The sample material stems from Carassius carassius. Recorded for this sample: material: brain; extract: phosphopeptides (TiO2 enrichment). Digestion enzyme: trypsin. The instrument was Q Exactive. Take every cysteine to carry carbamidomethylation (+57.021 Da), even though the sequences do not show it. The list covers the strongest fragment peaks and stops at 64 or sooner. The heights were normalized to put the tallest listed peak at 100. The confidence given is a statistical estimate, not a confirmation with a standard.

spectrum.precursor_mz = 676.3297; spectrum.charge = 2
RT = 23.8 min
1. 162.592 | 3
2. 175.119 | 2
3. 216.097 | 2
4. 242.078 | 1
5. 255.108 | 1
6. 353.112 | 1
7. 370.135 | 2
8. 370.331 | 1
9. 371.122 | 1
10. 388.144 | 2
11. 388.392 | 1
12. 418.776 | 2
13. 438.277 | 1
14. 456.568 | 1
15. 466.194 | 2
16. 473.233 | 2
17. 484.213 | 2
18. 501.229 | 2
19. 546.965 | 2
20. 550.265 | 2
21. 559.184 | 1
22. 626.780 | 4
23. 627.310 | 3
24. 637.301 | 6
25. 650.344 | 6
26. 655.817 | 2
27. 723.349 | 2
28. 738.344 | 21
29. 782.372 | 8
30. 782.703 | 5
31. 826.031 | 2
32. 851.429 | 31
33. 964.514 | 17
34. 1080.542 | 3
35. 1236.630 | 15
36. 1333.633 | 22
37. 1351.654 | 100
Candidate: N(+0.98)GSQILTSCKDK
How sure: 0.95
Other possibilities: n/a
Monoisotopic mass: 1350.6449 Da; Error: -0.1 ppm; Explained intensity: 72%; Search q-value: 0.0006; Protein: Coronin (LOC113046356, A0A6P6JTL5); Neutral mass: 1350.645 Da; Residues whose order the peaks leave open: G2-Q4, C9-K12
Fragment annotation:
1. 162.592 | 3 (?)
2. 175.119 | 2 (?)
3. 216.097 | 2 (?)
4. 242.078 | 1 (b3-H2O)
5. 255.108 | 1 (?)
6. 353.112 | 1 (?)
7. 370.135 | 2 (b4-H2O)
8. 370.331 | 1 (?)
9. 371.122 | 1 (b4-NH3)
10. 388.144 | 2 (b4)
11. 388.392 | 1 (?)
12. 418.776 | 2 (?)
13. 438.277 | 1 (?)
14. 456.568 | 1 (?)
15. 466.194 | 2 (?)
16. 473.233 | 2 (a5)
17. 484.213 | 2 (?)
18. 501.229 | 2 (b5)
19. 546.965 | 2 (?)
20. 550.265 | 2 (y4)
21. 559.184 | 1 (?)
22. 626.780 | 4 (?)
23. 627.310 | 3 (?)
24. 637.301 | 6 (y5)
25. 650.344 | 6 (?)
26. 655.817 | 2 (?)
27. 723.349 | 2 (?)
28. 738.344 | 21 (y6)
29. 782.372 | 8 (?)
30. 782.703 | 5 (?)
31. 826.031 | 2 (?)
32. 851.429 | 31 (y7)
33. 964.514 | 17 (y8)
34. 1080.542 | 3 (?)
35. 1236.630 | 15 (y11)
36. 1333.633 | 22 (?)
37. 1351.654 | 100 (prec)